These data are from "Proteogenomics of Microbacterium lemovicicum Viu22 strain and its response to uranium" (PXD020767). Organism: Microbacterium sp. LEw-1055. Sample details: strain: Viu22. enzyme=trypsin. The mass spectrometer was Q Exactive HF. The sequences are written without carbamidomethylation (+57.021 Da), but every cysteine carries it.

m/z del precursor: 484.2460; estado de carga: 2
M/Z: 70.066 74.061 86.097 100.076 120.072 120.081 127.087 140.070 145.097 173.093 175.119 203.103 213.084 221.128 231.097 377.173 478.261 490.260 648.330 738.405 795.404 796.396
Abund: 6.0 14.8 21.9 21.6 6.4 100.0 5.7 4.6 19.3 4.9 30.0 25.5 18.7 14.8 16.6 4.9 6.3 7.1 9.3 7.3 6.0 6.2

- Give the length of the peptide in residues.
  Its length is 9 residues.

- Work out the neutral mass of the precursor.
  In daltons, 966.477, from (m/z − 1.00728) × 2.

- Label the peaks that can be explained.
  175.12	y1 +R
377.17	y3 +SD
490.26	y4 +L
648.33	y6 +GT
795.40	y7 +F
173.09	b2 +AT
145.10	a2
74.06	imm(T)
86.10	imm(L/I)
120.08	imm(F)

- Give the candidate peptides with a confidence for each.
  ATFGTLSDR
How sure: confident, 99%
Runners-up: n/a